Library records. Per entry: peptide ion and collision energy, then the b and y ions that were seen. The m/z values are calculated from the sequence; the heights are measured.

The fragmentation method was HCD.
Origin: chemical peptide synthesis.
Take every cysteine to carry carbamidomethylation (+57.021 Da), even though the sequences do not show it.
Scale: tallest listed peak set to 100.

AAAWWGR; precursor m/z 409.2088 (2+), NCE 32
143.081	70	b2
175.119	19	y1
214.119	9	b3
232.140	21	y2
302.653	5	y4^2
400.198	2	b4
418.220	100	y3
604.299	74	y4
675.336	90	y5
746.373	16	y6

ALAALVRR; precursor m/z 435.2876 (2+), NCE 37
175.119	96	y1
185.128	100	b2
256.166	55	b3
272.190	5	y4^2
307.708	17	y5^2
327.203	14	b4
331.220	5	y2
343.227	41	y6^2
399.769	37	y7^2
430.288	11	y3
440.287	12	b5
539.355	2	b6
543.373	13	y4
614.410	22	y5
685.447	38	y6
695.456	9	b7
798.531	2	y7

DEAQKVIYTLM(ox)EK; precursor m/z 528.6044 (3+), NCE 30
147.113	15	y1
245.077	79	b2
268.641	2	y4^2
276.155	7	y2
286.637	2	b5^2
316.114	14	b3
319.165	9	y5^2
336.172	5	b6^2
392.714	2	b7^2
400.697	17	y6^2
423.191	28	y3
444.173	22	b4
457.239	4	y7^2
524.769	2	b9^2
536.275	44	y4
570.820	24	y9^2
572.267	25	b5
634.850	7	y10^2
637.323	88	y5
670.368	66	y11^2
671.336	100	b6
734.889	3	y12^2
784.420	37	b7
800.386	98	y6
913.470	31	y7
947.483	4	b8
1012.538	16	y8
1140.633	6	y9

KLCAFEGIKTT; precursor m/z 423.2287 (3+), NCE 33
120.066	66	y1
221.113	10	y2
242.186	27	b2
349.208	57	y3
402.217	35	b3
462.292	9	y4
473.254	100	b4
519.314	37	y5
620.323	44	b5
648.356	11	y6
749.365	4	b6
806.387	4	b7

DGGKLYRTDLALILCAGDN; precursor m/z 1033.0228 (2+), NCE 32
133.061	17	y1
248.088	11	y2
305.109	8	y3
376.146	26	y4
471.256	9	b5
503.751	4	b9^2
536.177	37	y5
560.293	4	b10^2
595.812	43	b11^2
649.261	22	y6
652.354	100	b12^2
708.896	55	b13^2
765.438	13	b14^2
790.421	4	b7
845.453	10	b15^2
966.996	6	b18^2
1006.495	23	b9
1119.579	10	b10
1190.616	23	b11
1303.700	34	b12
1416.785	29	b13
1529.869	9	b14